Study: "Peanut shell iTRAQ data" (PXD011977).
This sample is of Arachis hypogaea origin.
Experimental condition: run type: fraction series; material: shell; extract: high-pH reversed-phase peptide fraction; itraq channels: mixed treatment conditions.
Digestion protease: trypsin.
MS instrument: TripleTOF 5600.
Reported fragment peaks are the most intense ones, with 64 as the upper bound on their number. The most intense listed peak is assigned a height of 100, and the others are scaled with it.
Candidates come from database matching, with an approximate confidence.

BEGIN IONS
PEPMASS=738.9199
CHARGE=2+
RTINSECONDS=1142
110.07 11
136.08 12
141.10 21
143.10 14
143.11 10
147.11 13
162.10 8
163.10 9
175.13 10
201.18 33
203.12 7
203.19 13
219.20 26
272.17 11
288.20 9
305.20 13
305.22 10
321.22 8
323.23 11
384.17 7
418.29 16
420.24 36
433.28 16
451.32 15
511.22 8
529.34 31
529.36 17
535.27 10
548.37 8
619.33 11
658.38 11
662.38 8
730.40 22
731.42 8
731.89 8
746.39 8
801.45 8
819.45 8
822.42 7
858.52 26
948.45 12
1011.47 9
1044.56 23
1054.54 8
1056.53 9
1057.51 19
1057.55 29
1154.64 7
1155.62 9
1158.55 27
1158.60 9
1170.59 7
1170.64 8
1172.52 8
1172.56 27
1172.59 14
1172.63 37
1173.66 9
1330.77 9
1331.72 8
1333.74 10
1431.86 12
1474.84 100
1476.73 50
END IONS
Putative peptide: (+304.21)-QADSLEIQLR
Confidence: almost certain
Precursor error: +0.1 ppm
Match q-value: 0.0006
Protein match: FYVE-type domain-containing protein (Ahy_A03g011738, A0A445DRQ4)
Order taken from the database: A2-D3, S4-L5, I7-Q8, L9-R10
Peak labels: 1172.63 = b8-NH3, 529.34 = y4, 858.52 = y7, 1044.56 = y9, 730.40 = prec-NH3++, 619.33 = b3, 658.38 = y5, 288.20 = y2, 801.45 = b5-H2O, 819.45 = b5